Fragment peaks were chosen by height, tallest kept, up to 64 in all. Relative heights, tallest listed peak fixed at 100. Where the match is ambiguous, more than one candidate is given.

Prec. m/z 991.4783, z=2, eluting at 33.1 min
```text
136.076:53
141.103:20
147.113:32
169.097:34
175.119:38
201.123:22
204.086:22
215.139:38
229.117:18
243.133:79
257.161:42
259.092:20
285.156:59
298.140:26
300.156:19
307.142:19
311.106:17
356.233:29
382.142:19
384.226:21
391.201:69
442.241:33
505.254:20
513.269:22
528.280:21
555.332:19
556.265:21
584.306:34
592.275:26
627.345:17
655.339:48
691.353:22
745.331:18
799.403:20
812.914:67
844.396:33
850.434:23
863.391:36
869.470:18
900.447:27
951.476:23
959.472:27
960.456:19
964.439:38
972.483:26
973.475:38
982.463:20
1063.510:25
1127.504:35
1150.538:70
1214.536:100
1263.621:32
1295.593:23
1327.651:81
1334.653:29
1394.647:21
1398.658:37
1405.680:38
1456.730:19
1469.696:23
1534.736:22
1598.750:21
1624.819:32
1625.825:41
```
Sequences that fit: {"AGGVVEAAISYTGDVSNPM(ox)K": "99%"}
Error: -2.1 ppm | Explained intensity: 49% | Precursor neutral mass: 1980.942 Da
Fragment annotation: 136.076 (immonium Y) | 147.113 (y1) | 257.161 (a4) | 285.156 (b4) | 300.156 (int(VEA)) | 384.226 (b5) | 391.201 (y3) | 513.269 (b6) | 528.280 (y5-CH4SO) | 584.306 (b7) | 592.275 (y5) | 627.345 (a8) | 655.339 (b8) | 691.353 (y6) | 863.391 (y8) | 900.447 (y9-CH4SO) | 964.439 (y9) | 982.463 (precursor-H2O++) | 1063.510 (y10-CH4SO) | 1127.504 (y10) | 1150.538 (y11-CH4SO) | 1214.536 (y11) | 1263.621 (y12-CH4SO) | 1334.653 (y13-CH4SO) | 1398.658 (y13) | 1469.696 (y14) | 1534.736 (y15-CH4SO) | 1598.750 (y15)

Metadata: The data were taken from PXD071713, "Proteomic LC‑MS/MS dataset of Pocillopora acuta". organism=Pocillopora acuta. The sample: material: whole larvae (pool of 10); time: stage 4 settler. Protease used: trypsin. Note that the data were acquired on Q Exactive HF with HCD fragmentation.